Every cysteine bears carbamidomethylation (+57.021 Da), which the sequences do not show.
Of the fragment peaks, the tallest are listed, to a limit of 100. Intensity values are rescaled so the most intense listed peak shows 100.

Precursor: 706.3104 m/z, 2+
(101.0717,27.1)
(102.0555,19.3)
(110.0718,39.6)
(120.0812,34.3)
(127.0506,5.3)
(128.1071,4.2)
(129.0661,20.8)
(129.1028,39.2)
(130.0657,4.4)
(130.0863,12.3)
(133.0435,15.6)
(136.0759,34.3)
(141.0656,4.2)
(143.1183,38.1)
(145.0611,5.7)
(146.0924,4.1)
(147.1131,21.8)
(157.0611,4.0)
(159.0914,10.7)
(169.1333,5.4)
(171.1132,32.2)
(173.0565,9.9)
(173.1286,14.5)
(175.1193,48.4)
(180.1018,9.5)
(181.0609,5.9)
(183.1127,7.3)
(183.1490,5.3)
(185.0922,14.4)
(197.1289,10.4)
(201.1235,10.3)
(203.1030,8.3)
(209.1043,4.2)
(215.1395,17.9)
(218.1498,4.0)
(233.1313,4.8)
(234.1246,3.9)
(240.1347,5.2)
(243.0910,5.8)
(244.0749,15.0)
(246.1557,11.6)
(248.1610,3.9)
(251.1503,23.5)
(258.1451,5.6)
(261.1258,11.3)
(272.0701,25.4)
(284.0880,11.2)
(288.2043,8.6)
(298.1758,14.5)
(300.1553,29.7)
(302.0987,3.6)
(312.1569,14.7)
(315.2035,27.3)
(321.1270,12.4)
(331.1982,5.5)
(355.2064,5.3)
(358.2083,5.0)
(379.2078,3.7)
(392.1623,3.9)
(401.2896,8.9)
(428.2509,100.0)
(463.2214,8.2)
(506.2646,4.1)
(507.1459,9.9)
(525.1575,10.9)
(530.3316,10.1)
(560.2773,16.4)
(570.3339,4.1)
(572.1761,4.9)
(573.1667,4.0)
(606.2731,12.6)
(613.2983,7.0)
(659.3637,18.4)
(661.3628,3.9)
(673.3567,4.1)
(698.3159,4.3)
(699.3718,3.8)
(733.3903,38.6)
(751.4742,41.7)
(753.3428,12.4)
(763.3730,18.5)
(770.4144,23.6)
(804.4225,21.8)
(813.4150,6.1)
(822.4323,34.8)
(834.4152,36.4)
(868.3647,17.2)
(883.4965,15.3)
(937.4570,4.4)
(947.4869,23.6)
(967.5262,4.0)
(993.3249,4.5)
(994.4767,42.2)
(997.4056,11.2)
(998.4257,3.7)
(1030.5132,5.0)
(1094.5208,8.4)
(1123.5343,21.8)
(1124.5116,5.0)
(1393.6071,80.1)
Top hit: QCEGDYEEILR, 99%
Theoretical neutral mass: 1410.6085 Da
Share of listed intensity explained: 24%
Backbone bonds with an ion: 9 of 10
Protein match: Eukaryotic translation initiation factor 5, putative (Tb10.70.4880, Q38BW8)
Taxon: Trypanosoma brucei
Observed mass: 1410.606 Da
Order taken from the database: Q1-C2
Fragment annotation:
101.0717 → a1
102.0555 → Imm-E
133.0435 → Imm-C(cam)
136.0759 → Imm-Y
175.1193 → y1
272.0701 → b2-NH3
284.0880 → internal EGD-H2O
288.2043 → y2
302.0987 → internal EGD
401.2896 → y3
530.3316 → y4
572.1761 → b5-H2O
573.1667 → b5-NH3
659.3637 → y5
804.4225 → y6-H2O
822.4323 → y6
937.4570 → y7
993.3249 → b8-H2O
994.4767 → y8
1123.5343 → y9

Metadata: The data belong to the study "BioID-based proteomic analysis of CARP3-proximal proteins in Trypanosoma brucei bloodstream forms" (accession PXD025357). The sample was sourced from Trypanosoma brucei. The sample: material: cells; time: bloodstream form. Protein cleavage by trypsin. Acquisition instrument: Q Exactive. Charge deconvolution was applied to those fragments whose charge was readable.